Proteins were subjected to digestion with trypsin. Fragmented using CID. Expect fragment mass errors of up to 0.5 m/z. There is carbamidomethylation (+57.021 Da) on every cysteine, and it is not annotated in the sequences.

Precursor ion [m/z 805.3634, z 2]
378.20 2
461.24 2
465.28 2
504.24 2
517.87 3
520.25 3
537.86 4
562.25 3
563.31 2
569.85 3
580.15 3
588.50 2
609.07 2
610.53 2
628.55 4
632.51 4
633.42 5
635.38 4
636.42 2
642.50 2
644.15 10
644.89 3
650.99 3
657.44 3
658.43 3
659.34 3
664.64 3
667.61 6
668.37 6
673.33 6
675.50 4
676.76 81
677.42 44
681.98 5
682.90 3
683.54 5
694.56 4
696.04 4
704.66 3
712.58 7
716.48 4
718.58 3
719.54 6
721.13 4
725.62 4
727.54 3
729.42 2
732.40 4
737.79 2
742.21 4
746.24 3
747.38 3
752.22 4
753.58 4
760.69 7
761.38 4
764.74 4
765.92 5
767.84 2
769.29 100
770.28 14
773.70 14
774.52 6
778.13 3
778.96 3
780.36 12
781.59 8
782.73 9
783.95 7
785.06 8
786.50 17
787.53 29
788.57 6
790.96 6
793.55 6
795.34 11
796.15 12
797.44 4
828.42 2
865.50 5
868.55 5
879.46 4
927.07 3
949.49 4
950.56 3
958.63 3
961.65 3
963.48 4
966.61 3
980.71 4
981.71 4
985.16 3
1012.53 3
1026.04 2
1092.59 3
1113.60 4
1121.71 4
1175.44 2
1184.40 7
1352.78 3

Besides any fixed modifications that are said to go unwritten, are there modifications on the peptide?
Yes. Modification entry: oxidation on M6.

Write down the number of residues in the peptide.
The peptide is 14 residues long.

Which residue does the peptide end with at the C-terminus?
Residue: lysine (K).

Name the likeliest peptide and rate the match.
1. WAPAAM(ox)TPFTEDEK - near certain, 99%

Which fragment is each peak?
520.25 y4
676.76 y12²⁺
644.15 b6
796.15 p-H2O²⁺

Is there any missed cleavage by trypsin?
None present.